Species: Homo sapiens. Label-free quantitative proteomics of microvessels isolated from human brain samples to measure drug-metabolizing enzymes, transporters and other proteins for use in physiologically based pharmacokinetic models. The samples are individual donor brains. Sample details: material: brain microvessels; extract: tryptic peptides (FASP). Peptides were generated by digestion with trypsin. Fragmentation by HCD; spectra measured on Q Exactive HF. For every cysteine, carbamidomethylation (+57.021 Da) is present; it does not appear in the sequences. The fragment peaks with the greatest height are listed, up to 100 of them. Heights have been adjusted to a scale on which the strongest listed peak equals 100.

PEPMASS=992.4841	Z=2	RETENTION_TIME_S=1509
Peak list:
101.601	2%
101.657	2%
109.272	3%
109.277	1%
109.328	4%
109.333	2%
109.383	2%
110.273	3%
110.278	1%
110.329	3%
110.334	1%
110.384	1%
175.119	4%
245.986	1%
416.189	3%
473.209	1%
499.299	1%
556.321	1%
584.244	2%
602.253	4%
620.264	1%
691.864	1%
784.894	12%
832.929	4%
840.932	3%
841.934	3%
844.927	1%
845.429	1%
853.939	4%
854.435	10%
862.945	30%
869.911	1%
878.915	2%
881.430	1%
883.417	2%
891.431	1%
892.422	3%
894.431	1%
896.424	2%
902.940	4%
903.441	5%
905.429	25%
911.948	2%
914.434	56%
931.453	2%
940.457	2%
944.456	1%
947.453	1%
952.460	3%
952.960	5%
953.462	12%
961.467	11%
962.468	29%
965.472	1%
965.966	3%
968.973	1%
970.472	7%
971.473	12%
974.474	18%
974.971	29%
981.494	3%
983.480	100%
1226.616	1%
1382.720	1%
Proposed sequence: no reliable match